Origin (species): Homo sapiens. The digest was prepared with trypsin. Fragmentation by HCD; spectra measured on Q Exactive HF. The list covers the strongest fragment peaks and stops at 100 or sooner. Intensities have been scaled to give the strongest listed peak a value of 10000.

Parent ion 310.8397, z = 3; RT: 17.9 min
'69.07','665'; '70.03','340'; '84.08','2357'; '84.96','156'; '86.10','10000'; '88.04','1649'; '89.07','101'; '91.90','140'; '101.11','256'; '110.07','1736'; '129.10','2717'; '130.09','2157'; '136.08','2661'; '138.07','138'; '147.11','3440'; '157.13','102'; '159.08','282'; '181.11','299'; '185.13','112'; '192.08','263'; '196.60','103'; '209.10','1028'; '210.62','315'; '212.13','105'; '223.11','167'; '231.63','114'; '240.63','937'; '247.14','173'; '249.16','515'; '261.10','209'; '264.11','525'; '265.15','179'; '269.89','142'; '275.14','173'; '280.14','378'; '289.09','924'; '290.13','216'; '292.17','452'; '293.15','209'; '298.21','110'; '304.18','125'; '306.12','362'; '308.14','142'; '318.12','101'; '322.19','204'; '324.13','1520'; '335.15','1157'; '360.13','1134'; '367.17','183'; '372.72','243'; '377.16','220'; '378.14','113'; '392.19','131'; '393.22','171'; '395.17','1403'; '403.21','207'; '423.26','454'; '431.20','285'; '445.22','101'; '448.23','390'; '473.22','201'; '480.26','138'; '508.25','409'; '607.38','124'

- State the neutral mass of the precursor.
  Taking the proton mass 1.00728 off the m/z and then multiplying by 3 gives 929.497 Da.

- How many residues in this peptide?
  It has 8 residues.

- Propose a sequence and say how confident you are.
  DAHALIYK - 99%

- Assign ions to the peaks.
  y1: 147.11
y3: 423.26
y3++: 212.13
y5: 607.38
y6++: 372.72
b3: 324.13
b4: 395.17
b5: 508.25
y1-H2O: 129.10
y1-NH3: 130.09
y2-H2O: 292.17
y2-NH3: 293.15
b3-H2O: 306.12
b4-H2O: 377.16
a1: 88.04
a2: 159.08
a4: 367.17
a5: 480.26
int. AL-CO: 157.13
int. AH-CO: 181.11
int. AL: 185.13
int. AH: 209.10
int. AHA: 280.14
int. ALI: 298.21
int. HAL: 322.19
int. AHAL: 393.22
Imm-K-NH3: 84.08
Imm-L/I: 86.10
Imm-K: 101.11
Imm-H: 110.07
Imm-Y: 136.08

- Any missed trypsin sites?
  None were missed.

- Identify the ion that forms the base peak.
  Identity of m/z 86.10: Imm-L/I - the immonium ion of leucine or isoleucine.

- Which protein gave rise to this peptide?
  Large ribosomal subunit protein mL39 (MRPL39, Q9NYK5), residues 205 to 212.

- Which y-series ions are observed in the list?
  y1, y3, y5 and y6.